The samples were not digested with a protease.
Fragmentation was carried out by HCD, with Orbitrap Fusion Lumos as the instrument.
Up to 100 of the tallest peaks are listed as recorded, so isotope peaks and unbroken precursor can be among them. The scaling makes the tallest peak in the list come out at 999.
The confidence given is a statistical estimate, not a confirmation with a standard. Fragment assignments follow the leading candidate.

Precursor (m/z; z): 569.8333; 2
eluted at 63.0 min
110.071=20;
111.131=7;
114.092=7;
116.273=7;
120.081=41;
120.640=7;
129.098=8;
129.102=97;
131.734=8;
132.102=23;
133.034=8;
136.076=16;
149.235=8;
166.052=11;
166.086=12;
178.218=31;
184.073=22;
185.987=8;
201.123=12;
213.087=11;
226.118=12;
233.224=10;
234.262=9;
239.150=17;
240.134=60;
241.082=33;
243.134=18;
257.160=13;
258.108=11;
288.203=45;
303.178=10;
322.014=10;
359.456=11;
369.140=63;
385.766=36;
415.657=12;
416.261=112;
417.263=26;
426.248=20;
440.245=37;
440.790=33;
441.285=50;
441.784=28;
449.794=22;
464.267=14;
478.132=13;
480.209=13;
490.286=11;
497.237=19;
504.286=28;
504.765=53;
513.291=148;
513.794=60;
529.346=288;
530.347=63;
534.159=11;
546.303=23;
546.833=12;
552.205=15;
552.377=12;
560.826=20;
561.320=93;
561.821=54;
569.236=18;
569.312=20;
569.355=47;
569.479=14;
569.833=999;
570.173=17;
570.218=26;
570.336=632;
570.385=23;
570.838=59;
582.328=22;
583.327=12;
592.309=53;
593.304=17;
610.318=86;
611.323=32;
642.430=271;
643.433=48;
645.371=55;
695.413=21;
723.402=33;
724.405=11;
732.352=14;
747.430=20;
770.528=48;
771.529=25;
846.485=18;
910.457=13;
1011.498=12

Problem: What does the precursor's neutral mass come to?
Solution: M = (m/z − 1.00728) × 2 = 1137.652 Da.

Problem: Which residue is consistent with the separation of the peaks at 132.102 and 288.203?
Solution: A difference of 156.101 is observed; it matches arginine (R), residue mass 156.101.

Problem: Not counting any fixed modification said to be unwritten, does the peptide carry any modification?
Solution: Yes. What should be reported: cyclisation to pyroglutamate on the N-terminus.

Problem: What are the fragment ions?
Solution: 132.102 -> y1 +L | 288.203 -> y2 +R | 416.261 -> y3 +Q | 529.346 -> y4 +L | 642.430 -> y5 +L | 770.528 -> y6 +K | 385.766 -> y6(2+) | 449.794 -> y7(2+) +Q | 241.082 -> b2 +[Gln->pyro-Glu]-QE | 369.140 -> b3 +Q | 497.237 -> b4 +K | 610.318 -> b5 +L | 723.402 -> b6 +L | 504.286 -> b8(2+) +QR | 114.092 -> y1-H2O | 441.285 -> y7-NH3(2+) | 480.209 -> b4-NH3 | 592.309 -> b5-H2O | 213.087 -> a2 | 582.328 -> a5 | 695.413 -> a6 | 560.826 -> precursor-H2O(2+) | 561.320 -> precursor-NH3(2+) | 569.833 -> precursor(2+) | 257.160 -> internal-QK | 258.108 -> internal-EQ | 417.263 -> y3 iso1 | 441.784 -> y7-NH3(2+) iso1 | 530.347 -> y4 iso1 | 561.821 -> precursor-NH3(2+) iso1 | 570.336 -> precursor(2+) iso1 | 570.838 -> precursor(2+) iso2 | 583.327 -> a5 iso1 | 611.323 -> b5 iso1 | 643.433 -> y5 iso1 | 724.405 -> b6 iso1 | 771.529 -> y6 iso1

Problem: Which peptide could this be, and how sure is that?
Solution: [Gln->pyro-Glu]-QEQKLLQRL, 0.99